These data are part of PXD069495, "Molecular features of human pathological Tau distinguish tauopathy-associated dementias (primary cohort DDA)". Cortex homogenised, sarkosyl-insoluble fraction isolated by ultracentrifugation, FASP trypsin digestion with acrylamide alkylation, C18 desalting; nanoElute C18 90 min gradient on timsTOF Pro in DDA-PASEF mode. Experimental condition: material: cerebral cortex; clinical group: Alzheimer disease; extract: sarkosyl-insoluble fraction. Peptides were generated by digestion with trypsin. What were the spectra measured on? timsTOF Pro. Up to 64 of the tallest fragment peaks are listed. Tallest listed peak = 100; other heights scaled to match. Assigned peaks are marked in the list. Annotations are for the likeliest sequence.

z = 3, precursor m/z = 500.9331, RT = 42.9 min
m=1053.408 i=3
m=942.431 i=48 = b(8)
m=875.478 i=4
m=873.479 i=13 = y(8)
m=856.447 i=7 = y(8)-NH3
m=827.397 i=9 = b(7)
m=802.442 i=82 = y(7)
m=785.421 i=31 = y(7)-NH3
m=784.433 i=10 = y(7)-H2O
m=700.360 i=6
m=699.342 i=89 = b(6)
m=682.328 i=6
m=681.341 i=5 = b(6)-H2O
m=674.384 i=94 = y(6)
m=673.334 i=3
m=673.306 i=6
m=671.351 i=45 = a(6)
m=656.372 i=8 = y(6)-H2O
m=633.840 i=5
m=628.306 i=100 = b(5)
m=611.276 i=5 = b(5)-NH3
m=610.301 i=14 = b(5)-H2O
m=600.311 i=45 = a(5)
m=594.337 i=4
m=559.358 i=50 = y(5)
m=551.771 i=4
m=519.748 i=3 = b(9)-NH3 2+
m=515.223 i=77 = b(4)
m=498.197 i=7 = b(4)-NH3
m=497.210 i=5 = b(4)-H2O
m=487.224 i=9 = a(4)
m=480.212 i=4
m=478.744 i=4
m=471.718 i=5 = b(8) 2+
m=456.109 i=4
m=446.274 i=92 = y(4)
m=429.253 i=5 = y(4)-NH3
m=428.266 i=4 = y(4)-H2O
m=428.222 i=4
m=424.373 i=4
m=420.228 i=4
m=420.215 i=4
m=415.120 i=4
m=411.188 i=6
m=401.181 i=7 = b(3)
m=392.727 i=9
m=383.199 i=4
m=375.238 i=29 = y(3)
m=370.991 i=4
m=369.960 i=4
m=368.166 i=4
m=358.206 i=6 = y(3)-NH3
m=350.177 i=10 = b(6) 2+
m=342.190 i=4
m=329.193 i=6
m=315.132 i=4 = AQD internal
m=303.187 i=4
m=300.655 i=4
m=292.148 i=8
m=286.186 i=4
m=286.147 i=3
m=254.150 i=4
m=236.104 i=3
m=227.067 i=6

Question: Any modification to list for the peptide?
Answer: None to report.

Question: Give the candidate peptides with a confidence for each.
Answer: {"ERDNLAQDLATVR": "99%"}

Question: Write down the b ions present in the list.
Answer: b3, b4, b5, b6, b7 and b8.

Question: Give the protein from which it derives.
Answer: Glial fibrillary acidic protein (GFAP, P14136), residues 140 to 152.

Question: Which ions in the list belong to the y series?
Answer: y3, y4, y5, y6, y7 and y8.